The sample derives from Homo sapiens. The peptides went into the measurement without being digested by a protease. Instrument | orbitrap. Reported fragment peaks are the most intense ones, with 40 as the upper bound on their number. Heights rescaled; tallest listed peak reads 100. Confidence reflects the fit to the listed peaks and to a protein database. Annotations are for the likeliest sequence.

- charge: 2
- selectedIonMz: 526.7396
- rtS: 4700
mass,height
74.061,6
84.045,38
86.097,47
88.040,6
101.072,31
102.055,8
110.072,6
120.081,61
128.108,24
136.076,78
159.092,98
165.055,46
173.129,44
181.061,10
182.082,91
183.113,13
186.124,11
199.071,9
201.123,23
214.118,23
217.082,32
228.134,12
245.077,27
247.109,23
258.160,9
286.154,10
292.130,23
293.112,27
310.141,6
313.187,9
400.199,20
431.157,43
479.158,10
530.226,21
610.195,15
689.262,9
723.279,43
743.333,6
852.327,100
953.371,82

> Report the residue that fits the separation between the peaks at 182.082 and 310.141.
The gap amounts to 128.059; the matching residue is glutamine (Q) at residue mass 128.059.

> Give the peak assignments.
imm(E-H2O) = 84.045, a1+ = 88.040, imm(Q) = 101.072, imm(E) = 102.055, imm(Y) = 136.076, imm(W) = 159.092, y1+ = 182.082, a2+ = 217.082, b2+ = 245.077, y2-H2O+ = 292.130, y2-NH3+ = 293.112, y2+ = 310.141, internal-VNV = 313.187, internal-WVN = 400.199, b3+ = 431.157, b4+ = 530.226, b6+ = 743.333

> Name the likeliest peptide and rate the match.
DEWVNVQY
Estimated confidence: 0.99

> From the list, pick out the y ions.
y1 and y2.

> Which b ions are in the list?
b2, b3, b4 and b6.

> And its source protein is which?
Pleckstrin homology domain-containing family M member 1 (PLEKHM1, Q9Y4G2), residues 633 to 640.

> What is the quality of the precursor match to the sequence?
m/z (calc) = 526.7378; error = +3.4 ppm.